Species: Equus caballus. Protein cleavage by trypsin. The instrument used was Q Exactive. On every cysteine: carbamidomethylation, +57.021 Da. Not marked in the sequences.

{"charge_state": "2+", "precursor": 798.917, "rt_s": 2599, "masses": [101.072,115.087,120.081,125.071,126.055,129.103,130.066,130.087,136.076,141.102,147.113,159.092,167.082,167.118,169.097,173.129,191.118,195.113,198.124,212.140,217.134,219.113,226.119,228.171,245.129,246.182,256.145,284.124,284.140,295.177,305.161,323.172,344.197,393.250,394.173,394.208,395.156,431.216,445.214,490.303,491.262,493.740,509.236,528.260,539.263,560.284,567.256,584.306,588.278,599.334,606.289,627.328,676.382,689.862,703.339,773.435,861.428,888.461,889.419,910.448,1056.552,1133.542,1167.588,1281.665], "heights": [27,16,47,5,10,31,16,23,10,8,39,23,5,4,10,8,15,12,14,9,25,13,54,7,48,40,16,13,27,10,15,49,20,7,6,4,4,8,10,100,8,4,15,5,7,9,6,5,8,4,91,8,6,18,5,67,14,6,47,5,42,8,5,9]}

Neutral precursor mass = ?
Evaluating 2 × (m/z − 1.00728) gives 1595.819 Da.

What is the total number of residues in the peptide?
14 residues long.

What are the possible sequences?
FAPPQPADPWPFVK (confident)

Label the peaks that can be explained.
immonium Q 101.072
immonium F 120.081
y1-H2O 129.103
y1-NH3 130.087
y1 147.113
immonium W 159.092
a2 191.118
b2 219.113
y2-H2O 228.171
y2 246.182
int PAD 284.124
int PPQ 323.172
int PFV 344.197
y3 393.250
int APPQ 394.208
y4 490.303
int PPQPA 491.262
int PQPAD 509.236
int PWPF 528.260
int PADPW 567.256
int PPQPAD 606.289
int PWPFV 627.328
y5 676.382
y12 2+ 689.862
y6 773.435
y7 888.461
y9 1056.552
y10-NH3 1167.588
y11 1281.665

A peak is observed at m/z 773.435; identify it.
The m/z 773.435 peak is y6, meaning the last 6 residues (PWPFVK), charge 1+.